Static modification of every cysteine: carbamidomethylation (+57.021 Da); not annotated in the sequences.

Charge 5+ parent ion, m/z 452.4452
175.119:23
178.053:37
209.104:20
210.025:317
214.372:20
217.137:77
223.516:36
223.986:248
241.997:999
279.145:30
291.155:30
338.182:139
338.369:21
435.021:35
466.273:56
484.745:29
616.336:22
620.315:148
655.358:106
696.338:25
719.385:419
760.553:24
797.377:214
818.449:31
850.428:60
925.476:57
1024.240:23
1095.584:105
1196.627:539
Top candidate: VPIHASNVMITGLKTDDKYR
Conf.: 0.99
Theoretical neutral mass: 2257.1889 Da; Explained intensity: 49%; Cleavages seen: 12 of 19; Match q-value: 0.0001; From protein: Large ribosomal subunit protein uL24 (rpl24p, A0A060HGH2); Position in protein: 85-104; Organism: Nitrososphaera viennensis; Order taken from the database: V1-N7, G12-L13
Peak identities: y1 at 175.119; HA internal at 209.104; y4²⁺ at 291.155; y2 at 338.182; y3 at 466.273; PIHASN internal at 620.315; y11²⁺ at 655.358; y5 at 696.338; b7 at 719.385; y6 at 797.377; b8 at 818.449; y7 at 925.476; y9 at 1095.584; y10 at 1196.627

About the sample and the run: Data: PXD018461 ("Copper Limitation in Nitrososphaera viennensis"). organism=Nitrososphaera viennensis EN76. Conditions of this sample: strain: EN76; material: cells; treatment: copper limitation (TETA chelator); time: 13 days; extract: TRIzol protein extract. Digestion enzyme: trypsin. Analysis was carried out on Q Exactive Plus. The software merged each recognised isotope cluster into one peak at charge 1.